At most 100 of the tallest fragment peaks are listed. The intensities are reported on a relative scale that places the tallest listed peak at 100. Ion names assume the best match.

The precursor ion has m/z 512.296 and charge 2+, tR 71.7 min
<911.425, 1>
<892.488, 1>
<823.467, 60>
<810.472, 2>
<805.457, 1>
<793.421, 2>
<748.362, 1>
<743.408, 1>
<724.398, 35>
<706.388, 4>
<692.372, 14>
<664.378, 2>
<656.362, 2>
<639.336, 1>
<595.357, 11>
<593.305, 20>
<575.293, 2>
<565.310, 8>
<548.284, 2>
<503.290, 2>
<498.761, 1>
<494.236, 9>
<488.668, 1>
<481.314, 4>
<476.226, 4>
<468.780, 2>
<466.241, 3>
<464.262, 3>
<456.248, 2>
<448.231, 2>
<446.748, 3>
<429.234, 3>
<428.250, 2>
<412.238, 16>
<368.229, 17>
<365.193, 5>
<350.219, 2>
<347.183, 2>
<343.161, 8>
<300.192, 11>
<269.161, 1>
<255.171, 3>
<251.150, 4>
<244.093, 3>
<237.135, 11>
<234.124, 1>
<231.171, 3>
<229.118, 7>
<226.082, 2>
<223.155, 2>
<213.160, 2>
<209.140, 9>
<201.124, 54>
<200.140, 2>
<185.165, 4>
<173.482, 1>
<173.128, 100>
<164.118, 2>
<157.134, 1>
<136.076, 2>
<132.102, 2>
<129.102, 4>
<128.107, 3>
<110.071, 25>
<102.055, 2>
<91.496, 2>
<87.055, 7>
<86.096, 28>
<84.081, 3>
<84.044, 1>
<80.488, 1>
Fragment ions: 132.102 (y1), 231.171 (y2), 368.229 (y3), 481.314 (y4), 595.357 (y5), 724.398 (y6), 823.467 (y7), 412.238 (y7++), 468.780 (y8++), 201.124 (b2), 300.192 (b3), 429.234 (b4), 656.362 (b6), 793.421 (b7), 892.488 (b8), 446.748 (b8++), 213.160 (y2-H2O), 350.219 (y3-H2O), 706.388 (y6-H2O), 805.457 (y7-H2O), 639.336 (b6-NH3), 173.128 (a2), 503.290 (parent-H2O++), 209.140 (int(HV-CO)), 223.155 (int(IH-CO)), 226.082 (int(EN-H2O)), 229.118 (int(VE)), 237.135 (int(HV)), 244.093 (int(EN)), 251.150 (int(IH)), 343.161 (int(VEN)), 365.193 (int(NIH)), 456.248 (int(LVEN)), 464.262 (int(NIHV)), 494.236 (int(ENIH)), 84.044 (E-H2O immonium), 86.096 (L/I immonium), 87.055 (N immonium), 102.055 (E immonium), 110.071 (H immonium)
Possible sequences:
#1 SLVENIHVL: high, 99%
PTMs: none | Molecular formula: C46H78N12O14 | Explained intensity: 82% | Protein match: Breast cancer type 2 susceptibility protein (BRCA2, P51587) | Residues: 2172-2180 | Protein's organism: Homo sapiens | Order not fixed by the main ion series: none

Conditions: Organism(s): Homo sapiens. Digestion protocol: none (no protease). Acquired on Orbitrap Fusion with HCD.